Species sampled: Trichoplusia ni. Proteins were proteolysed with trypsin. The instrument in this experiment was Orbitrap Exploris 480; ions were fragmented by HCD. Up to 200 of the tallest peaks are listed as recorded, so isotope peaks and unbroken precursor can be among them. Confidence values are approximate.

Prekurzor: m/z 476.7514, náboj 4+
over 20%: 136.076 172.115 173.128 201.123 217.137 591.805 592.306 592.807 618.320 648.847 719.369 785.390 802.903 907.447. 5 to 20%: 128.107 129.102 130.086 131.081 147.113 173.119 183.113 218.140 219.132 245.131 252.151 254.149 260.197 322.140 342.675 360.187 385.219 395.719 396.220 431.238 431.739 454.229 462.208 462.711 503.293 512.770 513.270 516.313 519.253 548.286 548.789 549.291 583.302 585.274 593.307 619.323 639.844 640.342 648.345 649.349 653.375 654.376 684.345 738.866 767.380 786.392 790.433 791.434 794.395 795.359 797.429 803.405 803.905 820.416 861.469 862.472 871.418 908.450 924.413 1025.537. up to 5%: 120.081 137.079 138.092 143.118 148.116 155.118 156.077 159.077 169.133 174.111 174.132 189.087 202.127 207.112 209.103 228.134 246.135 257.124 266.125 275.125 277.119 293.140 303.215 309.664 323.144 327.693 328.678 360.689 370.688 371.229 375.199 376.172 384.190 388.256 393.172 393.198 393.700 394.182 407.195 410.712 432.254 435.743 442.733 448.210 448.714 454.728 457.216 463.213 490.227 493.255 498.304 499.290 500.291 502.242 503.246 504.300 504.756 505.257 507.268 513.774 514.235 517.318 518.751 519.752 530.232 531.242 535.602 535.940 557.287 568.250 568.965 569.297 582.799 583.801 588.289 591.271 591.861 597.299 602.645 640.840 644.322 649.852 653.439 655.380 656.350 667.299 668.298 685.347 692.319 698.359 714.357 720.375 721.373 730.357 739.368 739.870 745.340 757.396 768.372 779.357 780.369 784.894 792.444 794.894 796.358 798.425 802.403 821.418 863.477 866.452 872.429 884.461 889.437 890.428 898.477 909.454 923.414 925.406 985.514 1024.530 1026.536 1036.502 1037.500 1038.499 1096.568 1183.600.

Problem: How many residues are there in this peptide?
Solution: Length: 17 residues.

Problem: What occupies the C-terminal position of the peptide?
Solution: Lysine (K)

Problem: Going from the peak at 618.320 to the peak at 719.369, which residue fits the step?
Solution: For a gap of 101.049, the match is threonine (T), with residue mass 101.048.

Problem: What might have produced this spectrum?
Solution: VTVQDRNAISTTDAERK [0.99]

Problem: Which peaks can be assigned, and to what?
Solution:
| m/z | ion |
|---|---|
| 129.102 | y1-H2O |
| 130.086 | y1-NH3 |
| 147.113 | y1 |
| 148.116 | y1 iso1 |
| 173.128 | a2 |
| 174.132 | a2 iso1 |
| 183.113 | b2-H2O |
| 201.123 | b2 |
| 202.127 | b2 iso1 |
| 252.151 | y4^2+ |
| 303.215 | y2 |
| 309.664 | y5^2+ |
| 360.187 | y6^2+ |
| 360.689 | y6^2+ iso1 |
| 410.712 | y7^2+ |
| 432.254 | y3 |
| 442.733 | b8^2+ |
| 454.229 | y8^2+ |
| 454.728 | y8^2+ iso1 |
| 457.216 | int(DRNA) |
| 503.293 | y4 |
| 504.300 | y4 iso1 |
| 514.235 | int(QDRN) |
| 535.602 | y14^3+ |
| 535.940 | y14^3+ iso1 |
| 618.320 | y5 |
| 619.323 | y5 iso1 |
| 719.369 | y6 |
| 720.375 | y6 iso1 |
| 721.373 | y6 iso2 |
| 730.357 | y13-NH3^2+ |
| 738.866 | y13^2+ |
| 739.368 | y13^2+ iso1 |
| 739.870 | y13^2+ iso2 |
| 794.395 | y14-NH3^2+ |
| 794.894 | y14-NH3^2+ iso1 |
| 802.403 | y7-H2O |
| 802.903 | y14^2+ |
| 803.405 | y14^2+ iso1 |
| 803.905 | y14^2+ iso2 |
| 820.416 | y7 |
| 821.418 | y7 iso1 |
| 866.452 | b8-H2O |
| 884.461 | b8 |
| 889.437 | y8-H2O |
| 890.428 | y8-NH3 |
| 907.447 | y8 |
| 908.450 | y8 iso1 |
| 909.454 | y8 iso2 |